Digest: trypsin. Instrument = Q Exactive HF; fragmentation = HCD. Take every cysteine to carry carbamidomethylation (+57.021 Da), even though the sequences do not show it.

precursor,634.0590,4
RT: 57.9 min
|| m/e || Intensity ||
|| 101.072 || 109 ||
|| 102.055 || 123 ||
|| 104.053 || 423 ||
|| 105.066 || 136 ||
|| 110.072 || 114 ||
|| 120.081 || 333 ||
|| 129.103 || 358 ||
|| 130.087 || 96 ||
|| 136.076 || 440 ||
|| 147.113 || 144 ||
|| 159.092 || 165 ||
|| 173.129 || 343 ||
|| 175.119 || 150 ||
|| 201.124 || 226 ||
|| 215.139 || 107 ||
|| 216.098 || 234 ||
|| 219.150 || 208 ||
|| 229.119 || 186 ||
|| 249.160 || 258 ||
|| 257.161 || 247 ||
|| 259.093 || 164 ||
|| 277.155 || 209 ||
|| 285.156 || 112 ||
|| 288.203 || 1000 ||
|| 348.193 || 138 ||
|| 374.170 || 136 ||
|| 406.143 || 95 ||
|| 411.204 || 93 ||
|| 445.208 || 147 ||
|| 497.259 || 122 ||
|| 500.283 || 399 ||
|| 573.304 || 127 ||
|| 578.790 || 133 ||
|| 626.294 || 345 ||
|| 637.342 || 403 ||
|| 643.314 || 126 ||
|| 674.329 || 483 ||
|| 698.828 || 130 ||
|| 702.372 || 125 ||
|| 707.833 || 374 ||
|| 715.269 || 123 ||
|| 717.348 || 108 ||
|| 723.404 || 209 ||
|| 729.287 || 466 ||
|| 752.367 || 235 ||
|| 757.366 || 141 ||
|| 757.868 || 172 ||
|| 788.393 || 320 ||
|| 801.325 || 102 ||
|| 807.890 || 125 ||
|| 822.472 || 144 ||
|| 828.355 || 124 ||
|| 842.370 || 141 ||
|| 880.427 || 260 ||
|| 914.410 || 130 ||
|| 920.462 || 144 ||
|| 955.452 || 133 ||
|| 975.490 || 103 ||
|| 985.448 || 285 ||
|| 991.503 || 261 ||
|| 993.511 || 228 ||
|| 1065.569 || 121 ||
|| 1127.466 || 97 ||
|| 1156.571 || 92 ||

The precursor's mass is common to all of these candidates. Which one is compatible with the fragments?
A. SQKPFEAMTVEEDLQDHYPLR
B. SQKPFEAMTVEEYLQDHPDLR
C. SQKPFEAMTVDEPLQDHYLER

Option: B; peptide: SQKPFEAMTVEEYLQDHPDLR. b and y ions matched to peaks: 11 for A, 16 for B and 7 for C.

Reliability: 0.99
Labelled peaks: 175.119 = y1, 288.203 = y2, 500.283 = y4, 637.342 = y5, 752.367 = y6, 880.427 = y7, 993.511 = y8, 497.259 = y8++, 1156.571 = y9, 578.790 = y9++, 643.314 = y10++, 707.833 = y11++, 757.366 = y12++, 807.890 = y13++, 216.098 = b2, 788.393 = b7, 698.828 = y11-H2O++, 173.129 = int(TV-CO), 201.124 = int(TV), 229.119 = int(VE), 249.160 = int(YL-CO), 257.161 = int(QK), 259.093 = int(EE), 277.155 = int(YL), 374.170 = int(PFE), 445.208 = int(PFEA), 101.072 = immonium Q, 102.055 = immonium E, 104.053 = immonium M, 110.072 = immonium H, 120.081 = immonium F, 136.076 = immonium Y, 757.868 = y12++ iso1